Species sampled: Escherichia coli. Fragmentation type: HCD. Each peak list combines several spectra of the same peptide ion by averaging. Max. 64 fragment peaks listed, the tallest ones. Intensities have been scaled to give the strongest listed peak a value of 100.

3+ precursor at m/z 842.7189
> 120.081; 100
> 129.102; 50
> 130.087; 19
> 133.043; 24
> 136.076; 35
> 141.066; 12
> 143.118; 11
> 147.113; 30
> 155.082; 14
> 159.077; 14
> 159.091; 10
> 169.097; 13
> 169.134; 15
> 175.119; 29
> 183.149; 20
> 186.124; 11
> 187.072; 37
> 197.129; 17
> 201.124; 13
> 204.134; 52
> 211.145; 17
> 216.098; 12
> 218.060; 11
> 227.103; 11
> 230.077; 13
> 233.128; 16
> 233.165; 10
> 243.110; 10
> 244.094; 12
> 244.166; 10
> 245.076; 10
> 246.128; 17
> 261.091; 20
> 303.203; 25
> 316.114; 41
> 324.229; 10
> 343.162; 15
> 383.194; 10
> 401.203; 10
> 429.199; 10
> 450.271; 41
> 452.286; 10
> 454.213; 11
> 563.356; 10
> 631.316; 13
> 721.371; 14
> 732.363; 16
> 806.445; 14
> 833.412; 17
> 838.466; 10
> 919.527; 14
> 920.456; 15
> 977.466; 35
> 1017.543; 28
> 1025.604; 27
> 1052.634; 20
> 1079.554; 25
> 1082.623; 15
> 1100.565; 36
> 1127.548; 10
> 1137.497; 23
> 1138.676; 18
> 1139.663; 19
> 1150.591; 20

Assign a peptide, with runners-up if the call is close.
ADEINTC(+57.02)IGC(+57.02)NQAC(+57.02)LDQIFVGK (prob. 0.99)

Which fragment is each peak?
120.081 is imm. F, 129.102 is y1-H2O, 130.087 is y1-NH3, 133.043 is imm. C(cam), 147.113 is y1, 159.077 is a2, 186.124 is y2-H2O, 187.072 is b2, 204.134 is y2, 303.203 is y3, 316.114 is b3, 401.203 is a4, 429.199 is b4, 450.271 is y4, 563.356 is y5, 631.316 is y11-NH3 2+, 806.445 is y7, 919.527 is y8, 1079.554 is y9, 1150.591 is y10

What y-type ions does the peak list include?
y1, y2, y3, y4, y5, y7, y8, y9 and y10.

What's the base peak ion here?
m/z 120.081, ion imm. F, the immonium ion of phenylalanine.

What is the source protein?
2,4-dienoyl-CoA reductase [(2E)-enoyl-CoA-producing] (fadH, P42593), residues 329 to 350.

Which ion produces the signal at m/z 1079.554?
m/z: 1079.554 | Ion: y9 | Description: the last 9 residues (CLDQIFVGK), charge 1+